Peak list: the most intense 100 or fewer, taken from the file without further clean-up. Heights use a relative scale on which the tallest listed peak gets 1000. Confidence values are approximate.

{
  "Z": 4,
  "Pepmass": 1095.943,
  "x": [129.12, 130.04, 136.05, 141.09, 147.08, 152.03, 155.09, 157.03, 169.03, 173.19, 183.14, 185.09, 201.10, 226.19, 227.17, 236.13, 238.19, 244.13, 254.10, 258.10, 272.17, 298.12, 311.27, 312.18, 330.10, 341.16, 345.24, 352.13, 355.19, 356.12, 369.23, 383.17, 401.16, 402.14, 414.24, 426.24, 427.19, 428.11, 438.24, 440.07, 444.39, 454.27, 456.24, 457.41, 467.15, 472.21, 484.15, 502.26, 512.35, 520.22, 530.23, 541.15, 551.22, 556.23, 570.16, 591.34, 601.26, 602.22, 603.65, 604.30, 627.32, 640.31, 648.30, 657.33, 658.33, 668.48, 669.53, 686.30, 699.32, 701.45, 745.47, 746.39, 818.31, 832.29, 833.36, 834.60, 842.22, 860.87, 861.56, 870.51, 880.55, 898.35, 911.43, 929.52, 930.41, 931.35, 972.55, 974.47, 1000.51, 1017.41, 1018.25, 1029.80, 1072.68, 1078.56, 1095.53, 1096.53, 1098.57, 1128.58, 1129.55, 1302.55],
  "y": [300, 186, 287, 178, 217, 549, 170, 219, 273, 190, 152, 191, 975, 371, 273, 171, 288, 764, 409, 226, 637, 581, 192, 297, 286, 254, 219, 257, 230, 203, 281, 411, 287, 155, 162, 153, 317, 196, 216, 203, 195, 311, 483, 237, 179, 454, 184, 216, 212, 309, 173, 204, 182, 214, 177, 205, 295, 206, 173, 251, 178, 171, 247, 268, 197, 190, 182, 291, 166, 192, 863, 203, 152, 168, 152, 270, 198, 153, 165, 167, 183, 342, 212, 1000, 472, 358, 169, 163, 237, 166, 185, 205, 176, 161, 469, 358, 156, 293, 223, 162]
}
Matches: not identified
Observed mass: 4379.743 Da

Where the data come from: Organism: Mus musculus. Mass spectrometer used: Orbitrap Fusion Lumos. Fragment m/z values are accurate only to about 0.5.